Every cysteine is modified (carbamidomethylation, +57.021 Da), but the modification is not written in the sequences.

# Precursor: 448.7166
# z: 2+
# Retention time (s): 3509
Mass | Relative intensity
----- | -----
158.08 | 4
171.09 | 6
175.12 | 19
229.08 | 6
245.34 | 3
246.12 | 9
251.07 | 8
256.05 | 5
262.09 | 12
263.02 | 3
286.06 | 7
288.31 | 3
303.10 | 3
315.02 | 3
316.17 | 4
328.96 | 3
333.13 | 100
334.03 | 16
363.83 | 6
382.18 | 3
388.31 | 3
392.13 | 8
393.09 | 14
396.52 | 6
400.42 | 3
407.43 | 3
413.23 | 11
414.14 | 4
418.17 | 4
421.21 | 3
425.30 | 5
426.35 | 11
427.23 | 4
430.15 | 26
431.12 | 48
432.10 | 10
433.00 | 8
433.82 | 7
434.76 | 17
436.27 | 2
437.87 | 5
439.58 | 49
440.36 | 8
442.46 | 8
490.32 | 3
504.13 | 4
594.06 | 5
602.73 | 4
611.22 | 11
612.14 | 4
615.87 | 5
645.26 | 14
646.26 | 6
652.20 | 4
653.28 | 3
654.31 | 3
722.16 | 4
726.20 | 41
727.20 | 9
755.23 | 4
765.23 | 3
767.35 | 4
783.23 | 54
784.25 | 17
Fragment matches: 175.12 y1 +R, 246.12 y2 +A, 393.09 y3 +F, 611.22 y4 +W[Dioxidation], 726.20 y5 +D, 783.23 y6 +G, 392.13 y6^2, 171.09 b2 +LG, 286.06 b3 +D, 504.13 b4 +W[Dioxidation], 722.16 b6 +FA, 158.08 y1-NH3, 229.08 y2-NH3, 765.23 y6-H2O, 439.58 precursor-H2O^2, 612.14 y4 isotope, 727.20 y5 isotope, 784.25 y6 isotope
Assignment: LGDW[Dioxidation]FAR, 0.90
PTMs: dioxidation on W4
Formula: C41H57N11O12
Monoisotopic mass: 895.4188 Da
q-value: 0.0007
Neutral mass: 895.419 Da
Order not fixed by the main ion series: none

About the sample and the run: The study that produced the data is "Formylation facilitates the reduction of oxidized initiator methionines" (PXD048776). The sample was prepared from Escherichia coli. Conditions of this sample: method: C18 nanoLC, Orbitrap Fusion Lumos, positive mode, DDA CID. Protease for the digest: trypsin. Ion dissociation was performed by CID. Fragments were measured at unit resolution, so match them within 0.5 m/z.